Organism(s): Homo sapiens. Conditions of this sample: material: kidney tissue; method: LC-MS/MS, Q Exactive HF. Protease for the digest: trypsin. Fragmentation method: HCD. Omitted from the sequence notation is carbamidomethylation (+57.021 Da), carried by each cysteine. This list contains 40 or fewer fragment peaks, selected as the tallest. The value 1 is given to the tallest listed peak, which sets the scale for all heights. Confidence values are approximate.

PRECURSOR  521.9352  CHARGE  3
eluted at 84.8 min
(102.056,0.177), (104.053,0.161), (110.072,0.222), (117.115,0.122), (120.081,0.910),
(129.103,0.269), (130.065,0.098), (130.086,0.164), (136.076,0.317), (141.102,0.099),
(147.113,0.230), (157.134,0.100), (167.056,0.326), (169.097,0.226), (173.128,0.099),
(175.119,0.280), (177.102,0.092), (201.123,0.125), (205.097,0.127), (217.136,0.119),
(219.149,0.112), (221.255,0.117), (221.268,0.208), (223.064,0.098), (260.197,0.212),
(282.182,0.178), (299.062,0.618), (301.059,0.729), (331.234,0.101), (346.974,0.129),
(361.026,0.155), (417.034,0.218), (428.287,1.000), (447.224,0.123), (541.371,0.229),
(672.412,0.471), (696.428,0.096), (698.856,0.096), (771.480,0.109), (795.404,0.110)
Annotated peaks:
147.113: y1 +K
260.197: y2 +L
331.234: y3 +A
428.287: y4 +P
541.371: y5 +I
672.412: y6 +M
771.480: y7 +V
205.097: b2 +FG
447.224: b4 +LE
129.103: y1-H2O
130.086: y1-NH3
177.102: a2
141.102: internal PA-CO
169.097: internal PA
282.182: internal IPA
102.056: E immonium
104.053: M immonium
120.081: F immonium
Possible peptides:
* FGLEGCEVMIPALK | 0.99
Modified residues: only the fixed ones
Formula: C70H114N16O20S2
Monoisotopic mass: 1562.7837 Da
Precursor error: +0.1 ppm
Measured neutral mass: 1562.784 Da
Residues the ladder does not order: F1-G2, L3-E4, G5-E7